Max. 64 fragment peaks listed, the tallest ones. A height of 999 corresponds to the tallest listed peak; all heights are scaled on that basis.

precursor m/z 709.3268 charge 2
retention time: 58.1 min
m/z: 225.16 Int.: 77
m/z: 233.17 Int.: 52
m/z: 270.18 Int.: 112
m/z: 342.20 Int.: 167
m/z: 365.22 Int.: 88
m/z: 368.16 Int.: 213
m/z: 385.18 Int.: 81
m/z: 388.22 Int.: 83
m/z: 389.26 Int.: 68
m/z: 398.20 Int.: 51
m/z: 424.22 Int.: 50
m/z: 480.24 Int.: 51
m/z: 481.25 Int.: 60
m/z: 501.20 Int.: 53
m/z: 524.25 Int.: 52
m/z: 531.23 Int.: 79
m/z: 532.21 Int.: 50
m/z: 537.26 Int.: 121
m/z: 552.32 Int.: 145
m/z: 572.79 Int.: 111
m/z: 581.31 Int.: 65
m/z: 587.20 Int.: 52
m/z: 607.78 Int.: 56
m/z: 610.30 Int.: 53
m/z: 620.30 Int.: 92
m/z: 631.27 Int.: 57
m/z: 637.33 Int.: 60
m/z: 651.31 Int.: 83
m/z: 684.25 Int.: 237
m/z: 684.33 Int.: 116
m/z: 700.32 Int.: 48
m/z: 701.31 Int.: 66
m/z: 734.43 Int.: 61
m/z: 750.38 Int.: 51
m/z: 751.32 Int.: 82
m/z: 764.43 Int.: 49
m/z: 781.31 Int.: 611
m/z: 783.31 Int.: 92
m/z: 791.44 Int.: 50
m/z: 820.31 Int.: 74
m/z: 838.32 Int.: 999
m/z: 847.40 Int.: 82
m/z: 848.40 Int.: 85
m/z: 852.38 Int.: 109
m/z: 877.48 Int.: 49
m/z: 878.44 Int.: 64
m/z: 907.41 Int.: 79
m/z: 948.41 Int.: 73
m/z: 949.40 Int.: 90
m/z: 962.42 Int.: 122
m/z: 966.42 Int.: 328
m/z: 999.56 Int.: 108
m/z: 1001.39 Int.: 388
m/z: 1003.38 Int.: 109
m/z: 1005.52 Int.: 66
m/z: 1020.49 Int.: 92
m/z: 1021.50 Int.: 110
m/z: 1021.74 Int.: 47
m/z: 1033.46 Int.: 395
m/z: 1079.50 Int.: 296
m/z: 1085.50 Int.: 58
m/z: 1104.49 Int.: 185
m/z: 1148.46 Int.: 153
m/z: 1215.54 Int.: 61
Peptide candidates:
  ANQAADYFGDAFK (prob. 99%)
Explained intensity: 21%; Source protein: Programmed cell death 6-interacting protein (PDCD6IP, Q8WUM4); Position in protein: 217-229; Species: Homo sapiens; Specificity: one end was not made by the enzyme
Fragment matches:
m/z: 225.16 Int.: 77 "?"
m/z: 233.17 Int.: 52 "?"
m/z: 270.18 Int.: 112 "?"
m/z: 342.20 Int.: 167 "?"
m/z: 365.22 Int.: 88 "y3"
m/z: 368.16 Int.: 213 "b4-NH3"
m/z: 385.18 Int.: 81 "b4"
m/z: 388.22 Int.: 83 "?"
m/z: 389.26 Int.: 68 "?"
m/z: 398.20 Int.: 51 "?"
m/z: 424.22 Int.: 50 "?"
m/z: 480.24 Int.: 51 "y4"
m/z: 481.25 Int.: 60 "?"
m/z: 501.20 Int.: 53 "?"
m/z: 524.25 Int.: 52 "?"
m/z: 531.23 Int.: 79 "?"
m/z: 532.21 Int.: 50 "?"
m/z: 537.26 Int.: 121 "y5"
m/z: 552.32 Int.: 145 "?"
m/z: 572.79 Int.: 111 "?"
m/z: 581.31 Int.: 65 "?"
m/z: 587.20 Int.: 52 "?"
m/z: 607.78 Int.: 56 "y11-H2O++"
m/z: 610.30 Int.: 53 "?"
m/z: 620.30 Int.: 92 "?"
m/z: 631.27 Int.: 57 "?"
m/z: 637.33 Int.: 60 "?"
m/z: 651.31 Int.: 83 "?"
m/z: 684.25 Int.: 237 "?"
m/z: 684.33 Int.: 116 "y6"
m/z: 700.32 Int.: 48 "p-H2O++"
m/z: 701.31 Int.: 66 "?"
m/z: 734.43 Int.: 61 "?"
m/z: 750.38 Int.: 51 "?"
m/z: 751.32 Int.: 82 "?"
m/z: 764.43 Int.: 49 "?"
m/z: 781.31 Int.: 611 "?"
m/z: 783.31 Int.: 92 "?"
m/z: 791.44 Int.: 50 "?"
m/z: 820.31 Int.: 74 "?"
m/z: 838.32 Int.: 999 "?"
m/z: 847.40 Int.: 82 "y7"
m/z: 848.40 Int.: 85 "y7 13C"
m/z: 852.38 Int.: 109 "?"
m/z: 877.48 Int.: 49 "?"
m/z: 878.44 Int.: 64 "?"
m/z: 907.41 Int.: 79 "?"
m/z: 948.41 Int.: 73 "?"
m/z: 949.40 Int.: 90 "?"
m/z: 962.42 Int.: 122 "y8"
m/z: 966.42 Int.: 328 "?"
m/z: 999.56 Int.: 108 "?"
m/z: 1001.39 Int.: 388 "?"
m/z: 1003.38 Int.: 109 "?"
m/z: 1005.52 Int.: 66 "?"
m/z: 1020.49 Int.: 92 "?"
m/z: 1021.50 Int.: 110 "?"
m/z: 1021.74 Int.: 47 "?"
m/z: 1033.46 Int.: 395 "y9"
m/z: 1079.50 Int.: 296 "?"
m/z: 1085.50 Int.: 58 "?"
m/z: 1104.49 Int.: 185 "y10"
m/z: 1148.46 Int.: 153 "?"
m/z: 1215.54 Int.: 61 "y11-NH3"

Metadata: Species sampled: Homo sapiens. Experimental condition: material: cerebral cortex; clinical group: Alzheimer disease; extract: sarkosyl-insoluble fraction. Protein cleavage by trypsin. The instrument used was timsTOF Pro.